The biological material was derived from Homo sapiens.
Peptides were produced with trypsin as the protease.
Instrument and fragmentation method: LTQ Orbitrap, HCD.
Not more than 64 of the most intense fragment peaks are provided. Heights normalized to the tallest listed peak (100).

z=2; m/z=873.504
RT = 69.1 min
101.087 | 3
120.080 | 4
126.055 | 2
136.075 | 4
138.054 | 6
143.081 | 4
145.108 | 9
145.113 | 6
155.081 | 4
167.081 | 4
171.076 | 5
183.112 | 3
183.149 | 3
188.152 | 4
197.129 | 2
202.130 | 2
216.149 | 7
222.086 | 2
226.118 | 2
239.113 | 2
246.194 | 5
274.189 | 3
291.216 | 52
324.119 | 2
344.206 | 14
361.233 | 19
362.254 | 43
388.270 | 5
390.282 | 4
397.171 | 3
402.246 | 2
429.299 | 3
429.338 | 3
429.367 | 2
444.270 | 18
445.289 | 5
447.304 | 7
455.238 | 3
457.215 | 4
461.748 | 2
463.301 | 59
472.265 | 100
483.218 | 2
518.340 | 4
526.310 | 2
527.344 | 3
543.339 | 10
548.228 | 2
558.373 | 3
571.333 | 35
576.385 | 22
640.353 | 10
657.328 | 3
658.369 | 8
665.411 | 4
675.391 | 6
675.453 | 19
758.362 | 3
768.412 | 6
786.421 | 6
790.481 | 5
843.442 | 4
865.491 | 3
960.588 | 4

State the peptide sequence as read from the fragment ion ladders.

The precursor at m/z 873.504, charge 2+, has a neutral mass of 1744.993 Da.

y fragments, read from the C-terminus, starting with one water and one proton (19.018):
y1 291.216: +272.198 = K(+144.10)
y2 362.254: +71.038 = A
y3 463.301: +101.047 = T
y4 576.385: +113.084 = L/I
y5 675.453: +99.068 = V
y6 790.481: +115.028 = D
y8 960.588: +170.107 = perhaps A + V, or G + L/I (order unknown)
From the final y ion to the whole peptide (MH+): 785.41 = a gap of unknown composition

b ions in order from the N-terminus, measured from a proton (1.007):
b1 216.149: +215.142 = A with the terminal +144.10
b2 344.206: +128.057 = Q
b3 472.265: +128.059 = Q
b4 571.333: +99.068 = V
b5 658.369: +87.036 = S
b6 786.421: +128.052 = Q
b7 843.442: +57.021 = G

Given the precursor mass, the b ion at 843.442 and the y ion at 790.481 break bonds that are 113.09 apart: L/I

The matched sequence, [iTRAQ4plex]-AQQVSQGLDVLTAK[iTRAQ4plex], has a theoretical mass of 1744.993 Da. Note that the steps do not separate L from I.

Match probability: 99%
Matched peaks: 188.152 -> a1+ | 216.149 -> b1+ | 274.189 -> y1-NH3+ | 291.216 -> y1+ | 344.206 -> b2+ | 362.254 -> y2+ | 444.270 -> a3+ | 445.289 -> y3-H2O+ | 455.238 -> b3-NH3+ | 463.301 -> y3+ | 472.265 -> b3+ | 543.339 -> a4+ | 558.373 -> y4-H2O+ | 571.333 -> b4+ | 576.385 -> y4+ | 640.353 -> b5-H2O+ | 658.369 -> b5+ | 675.453 -> y5+ | 768.412 -> b6-H2O+ | 786.421 -> b6+ | 790.481 -> y6+ | 843.442 -> b7+ | 960.588 -> y8+